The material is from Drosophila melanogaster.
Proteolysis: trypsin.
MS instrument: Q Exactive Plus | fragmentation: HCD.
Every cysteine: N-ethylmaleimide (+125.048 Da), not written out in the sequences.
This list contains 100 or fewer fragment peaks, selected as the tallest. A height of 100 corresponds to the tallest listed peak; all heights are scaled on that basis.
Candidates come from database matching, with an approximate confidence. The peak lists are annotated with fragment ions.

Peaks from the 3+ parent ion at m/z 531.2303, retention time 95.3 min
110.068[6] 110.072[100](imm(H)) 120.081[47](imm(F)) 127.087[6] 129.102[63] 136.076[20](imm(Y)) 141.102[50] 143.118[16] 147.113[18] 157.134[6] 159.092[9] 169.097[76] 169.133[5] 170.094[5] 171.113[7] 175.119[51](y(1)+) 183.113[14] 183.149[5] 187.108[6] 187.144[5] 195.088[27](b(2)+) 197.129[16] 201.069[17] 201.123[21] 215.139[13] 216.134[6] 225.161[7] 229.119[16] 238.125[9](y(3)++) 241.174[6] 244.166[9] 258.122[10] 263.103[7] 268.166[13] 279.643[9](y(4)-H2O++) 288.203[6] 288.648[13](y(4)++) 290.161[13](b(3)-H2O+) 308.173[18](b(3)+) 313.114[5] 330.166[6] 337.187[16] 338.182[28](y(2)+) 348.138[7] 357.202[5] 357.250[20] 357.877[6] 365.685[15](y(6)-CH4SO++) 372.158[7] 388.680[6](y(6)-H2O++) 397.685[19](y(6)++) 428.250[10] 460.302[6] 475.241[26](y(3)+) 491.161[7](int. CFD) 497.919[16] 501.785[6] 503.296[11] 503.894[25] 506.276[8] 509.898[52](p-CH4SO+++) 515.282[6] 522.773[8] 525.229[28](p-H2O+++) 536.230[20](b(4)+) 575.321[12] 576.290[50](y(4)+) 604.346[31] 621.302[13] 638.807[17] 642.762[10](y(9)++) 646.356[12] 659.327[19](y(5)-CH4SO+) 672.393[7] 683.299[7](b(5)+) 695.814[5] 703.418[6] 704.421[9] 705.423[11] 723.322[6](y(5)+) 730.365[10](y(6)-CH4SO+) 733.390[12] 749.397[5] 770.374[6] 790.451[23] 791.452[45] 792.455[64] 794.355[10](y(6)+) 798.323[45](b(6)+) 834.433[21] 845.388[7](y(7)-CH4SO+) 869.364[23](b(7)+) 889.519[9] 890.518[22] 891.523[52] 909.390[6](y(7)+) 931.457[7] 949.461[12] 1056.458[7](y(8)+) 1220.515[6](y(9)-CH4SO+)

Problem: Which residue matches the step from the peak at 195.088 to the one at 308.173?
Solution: The residue mass of leucine or isoleucine (L/I) is 113.084, which matches the gap of 113.085.

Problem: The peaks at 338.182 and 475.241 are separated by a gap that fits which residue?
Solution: The gap is 137.059, which matches histidine (H), residue mass 137.059.

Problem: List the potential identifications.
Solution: HGICFDAM(+15.99)THYR [near certain]